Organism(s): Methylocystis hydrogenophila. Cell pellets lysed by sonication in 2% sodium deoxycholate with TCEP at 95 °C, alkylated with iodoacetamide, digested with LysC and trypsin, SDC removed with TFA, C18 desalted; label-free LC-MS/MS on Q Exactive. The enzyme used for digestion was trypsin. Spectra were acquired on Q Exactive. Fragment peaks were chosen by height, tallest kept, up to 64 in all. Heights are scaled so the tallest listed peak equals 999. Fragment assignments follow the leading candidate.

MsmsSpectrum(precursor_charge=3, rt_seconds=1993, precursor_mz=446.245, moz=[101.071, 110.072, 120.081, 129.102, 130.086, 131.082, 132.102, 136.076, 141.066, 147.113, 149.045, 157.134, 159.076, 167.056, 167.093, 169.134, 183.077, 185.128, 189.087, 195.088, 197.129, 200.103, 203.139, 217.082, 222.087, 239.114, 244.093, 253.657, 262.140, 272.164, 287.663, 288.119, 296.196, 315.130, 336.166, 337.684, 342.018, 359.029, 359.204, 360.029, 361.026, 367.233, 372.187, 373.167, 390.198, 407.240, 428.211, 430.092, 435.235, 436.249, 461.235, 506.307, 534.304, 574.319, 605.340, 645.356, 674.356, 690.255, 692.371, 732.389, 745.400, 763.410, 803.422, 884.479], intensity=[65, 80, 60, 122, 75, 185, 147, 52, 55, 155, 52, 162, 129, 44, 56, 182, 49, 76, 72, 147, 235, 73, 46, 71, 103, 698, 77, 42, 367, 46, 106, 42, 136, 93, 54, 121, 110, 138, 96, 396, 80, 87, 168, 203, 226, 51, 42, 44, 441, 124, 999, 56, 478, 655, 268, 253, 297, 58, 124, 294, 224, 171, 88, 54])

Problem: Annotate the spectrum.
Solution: [(461.235, "y4"), (239.114, "b2"), (574.319, "y5"), (534.304, "b5"), (435.235, "b4"), (262.140, "y2"), (674.356, "b7-H2O"), (732.389, "y7"), (605.340, "b6"), (645.356, "y6"), (197.129, "int. PV"), (390.198, "y3"), (745.400, "b8-H2O"), (373.167, "y3-NH3"), (131.082, "int. AS-CO"), (169.134, "int. PV-CO"), (763.410, "b8"), (372.187, "y3-H2O"), (157.134, "int. AL-CO"), (147.113, "y1"), (296.196, "int. PVV"), (159.076, "int. AS"), (692.371, "b7"), (129.102, "y1-H2O"), (337.684, "b7-H2O++"), (287.663, "y5++"), (315.130, "int. AQD"), (803.422, "y8"), (367.233, "int. PVVA"), (110.072, "Imm-H"), (244.093, "int. QD"), (185.128, "int. AL"), (130.086, "y1-NH3"), (200.103, "int. AQ"), (101.071, "Imm-Q"), (506.307, "a5"), (141.066, "int. AS-H2O"), (884.479, "y9-H2O"), (336.166, "b3"), (407.240, "a4"), (428.211, "int. LAQD")]

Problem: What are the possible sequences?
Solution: THPVVASALAQDK (99%)

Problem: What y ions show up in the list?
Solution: y1, y2, y3, y4, y5, y6, y7 and y8.